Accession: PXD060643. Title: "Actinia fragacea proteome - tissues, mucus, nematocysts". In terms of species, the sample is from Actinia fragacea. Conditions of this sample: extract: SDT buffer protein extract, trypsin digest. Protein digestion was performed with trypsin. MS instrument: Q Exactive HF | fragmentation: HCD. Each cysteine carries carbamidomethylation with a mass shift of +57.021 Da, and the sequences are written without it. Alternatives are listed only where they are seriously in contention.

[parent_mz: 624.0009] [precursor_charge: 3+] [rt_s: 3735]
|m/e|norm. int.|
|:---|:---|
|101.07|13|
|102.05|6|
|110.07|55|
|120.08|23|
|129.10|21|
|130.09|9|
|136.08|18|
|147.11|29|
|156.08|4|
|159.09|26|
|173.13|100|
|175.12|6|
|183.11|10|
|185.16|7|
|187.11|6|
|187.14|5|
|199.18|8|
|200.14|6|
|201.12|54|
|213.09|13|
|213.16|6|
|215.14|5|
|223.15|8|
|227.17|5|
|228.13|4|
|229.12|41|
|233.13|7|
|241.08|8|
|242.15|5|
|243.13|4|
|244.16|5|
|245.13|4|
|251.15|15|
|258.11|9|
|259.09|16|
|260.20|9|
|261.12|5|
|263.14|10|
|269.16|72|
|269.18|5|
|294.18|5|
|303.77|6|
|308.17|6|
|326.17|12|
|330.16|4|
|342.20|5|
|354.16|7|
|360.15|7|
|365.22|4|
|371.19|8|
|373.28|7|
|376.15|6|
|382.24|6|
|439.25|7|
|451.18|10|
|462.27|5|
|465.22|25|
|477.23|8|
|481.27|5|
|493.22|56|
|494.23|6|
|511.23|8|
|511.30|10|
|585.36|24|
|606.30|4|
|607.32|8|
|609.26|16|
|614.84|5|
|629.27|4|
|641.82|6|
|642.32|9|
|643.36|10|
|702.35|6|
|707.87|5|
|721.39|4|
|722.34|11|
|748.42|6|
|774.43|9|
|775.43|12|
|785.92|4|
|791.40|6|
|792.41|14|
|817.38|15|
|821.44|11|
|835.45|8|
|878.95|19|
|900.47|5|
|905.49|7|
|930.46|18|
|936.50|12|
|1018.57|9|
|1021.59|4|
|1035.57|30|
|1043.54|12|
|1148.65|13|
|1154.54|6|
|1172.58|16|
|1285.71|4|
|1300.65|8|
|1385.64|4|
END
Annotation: y1 +K 147.11, y2 +I 260.20, y3 +L 373.28, y3^2+ 187.14, y5 +PD 585.36, y6 +Y 748.42, y7 +S 835.45, y8 +T 936.50, y9 +V 1035.57, y10 +I 1148.65, y11 +H 1285.71, y11^2+ 643.36, y14^2+ +DGL 785.92, y15^2+ +A 821.44, y16^2+ +D 878.95, b2 +ID 229.12, b7 722.34, y1-H2O 129.10, y1-NH3 130.09, a2 201.12, GLH internal 308.17, PDL internal 326.17, DLI internal 342.20, YPD internal 376.15, PDLI internal 439.25, imm H 110.07, imm Y 136.08
Best match: IDADGLHIVTSYPDLIK
Probability: 99%
Modified residues: none
Error: -4.0 ppm
Explained intensity: 35%
Backbone bonds with an ion: 13 of 16
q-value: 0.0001
From protein: ATP-dependent (S)-NAD(P)H-hydrate dehydratase (LOC116304332, A0A6P8ISN3)
Residues: 154-170
Specificity: one end was not made by the enzyme